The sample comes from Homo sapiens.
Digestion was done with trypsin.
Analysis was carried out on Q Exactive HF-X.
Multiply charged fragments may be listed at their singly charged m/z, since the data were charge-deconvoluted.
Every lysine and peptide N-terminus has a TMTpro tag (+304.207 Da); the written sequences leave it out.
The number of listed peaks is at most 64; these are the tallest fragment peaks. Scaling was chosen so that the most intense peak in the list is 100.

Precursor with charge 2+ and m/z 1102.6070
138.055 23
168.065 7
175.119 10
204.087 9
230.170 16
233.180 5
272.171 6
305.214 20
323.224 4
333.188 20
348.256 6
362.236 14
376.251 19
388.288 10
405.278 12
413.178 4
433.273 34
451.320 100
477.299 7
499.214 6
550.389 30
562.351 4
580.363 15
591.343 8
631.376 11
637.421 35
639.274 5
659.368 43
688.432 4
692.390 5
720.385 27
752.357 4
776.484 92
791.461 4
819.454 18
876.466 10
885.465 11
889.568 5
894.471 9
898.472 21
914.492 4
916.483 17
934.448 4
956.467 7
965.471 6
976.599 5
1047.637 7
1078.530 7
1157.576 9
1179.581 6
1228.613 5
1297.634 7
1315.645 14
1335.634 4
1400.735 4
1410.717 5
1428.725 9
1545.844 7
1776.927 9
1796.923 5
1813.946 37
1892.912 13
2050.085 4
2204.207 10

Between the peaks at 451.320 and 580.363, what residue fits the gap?
Delta = 129.043; match: glutamate (E) (residue mass 129.043).

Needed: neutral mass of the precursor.
Computed: 2203.199 Da. Method: (m/z − 1.00728) × 2.

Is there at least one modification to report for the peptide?
None to report.

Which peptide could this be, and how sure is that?
GAPEPGTQDASIPVEK (confident)

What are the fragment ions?
whole tag = 305.214, b1 = 362.236, a2 = 405.278, b2 = 433.273, y1 = 451.320, int(PGTQD) = 499.214, y2-18 = 562.351, y2 = 580.363, a4 = 631.376, b4 = 659.368, y4 = 776.484, y5 = 889.568, b7 = 914.492, y6 = 976.599, y7 = 1047.637, b9 = 1157.576, b10 = 1228.613, b11-18 = 1297.634, b11 = 1315.645, a12 = 1400.735, b12-18 = 1410.717, b12 = 1428.725, y12 = 1545.844, p = 2204.207

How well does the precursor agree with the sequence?
We calculate m/z 1102.6064, so the error is +0.6 ppm.